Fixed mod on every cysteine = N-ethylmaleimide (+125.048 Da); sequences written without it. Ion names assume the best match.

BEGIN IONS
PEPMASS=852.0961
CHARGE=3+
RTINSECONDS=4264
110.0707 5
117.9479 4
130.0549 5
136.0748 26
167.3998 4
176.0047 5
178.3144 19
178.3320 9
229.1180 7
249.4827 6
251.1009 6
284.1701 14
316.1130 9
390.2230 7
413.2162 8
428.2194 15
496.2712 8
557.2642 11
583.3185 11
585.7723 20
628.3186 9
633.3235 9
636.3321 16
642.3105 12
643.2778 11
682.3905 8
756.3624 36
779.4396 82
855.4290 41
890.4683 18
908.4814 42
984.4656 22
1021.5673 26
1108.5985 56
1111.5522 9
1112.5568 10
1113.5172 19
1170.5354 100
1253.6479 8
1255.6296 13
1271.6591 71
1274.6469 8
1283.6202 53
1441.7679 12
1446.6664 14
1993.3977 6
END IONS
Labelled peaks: b11 = 1170.5354; y7 = 779.4396; y11 = 1271.6591; y10 = 1108.5985; b12 = 1283.6202; y8 = 908.4814; b8 = 855.4290; b7 = 756.3624; immonium Y = 136.0748; y9 = 1021.5673; b9 = 984.4656; b11^2 = 585.7723; b10 = 1113.5172; y8-H2O = 890.4683; y11^2 = 636.3321; b8^2 = 428.2194; y2 = 284.1701; a12 = 1255.6296; b12^2 = 642.3105; y13 = 1441.7679; b10^2 = 557.2642; b6 = 643.2778; y5 = 583.3185; int DAE = 316.1130; y11-H2O = 1253.6479; y3 = 413.2162; y6 = 682.3905; y7^2 = 390.2230; int VE = 229.1180; int YS = 251.1009; immonium H = 110.0707
Putative peptide: RDAEGNIVEEGIYSIEPVGIEHK
Posterior probability: 0.99
Modified residues: none
Molecular formula: C111H176N30O39
Monoisotopic mass: 2553.2711 Da
Error: -1.8 ppm
Matched intensity: 86%

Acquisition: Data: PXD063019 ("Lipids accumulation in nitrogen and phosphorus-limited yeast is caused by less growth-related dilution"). The study covers Yarrowia lipolytica and Rhodotorula toruloides. Experimental condition: strain: IFO0880; material: cells; method: label-free data-dependent acquisition, Orbitrap Fusion Lumos. Proteolysis: trypsin. Fragmentation was done with HCD.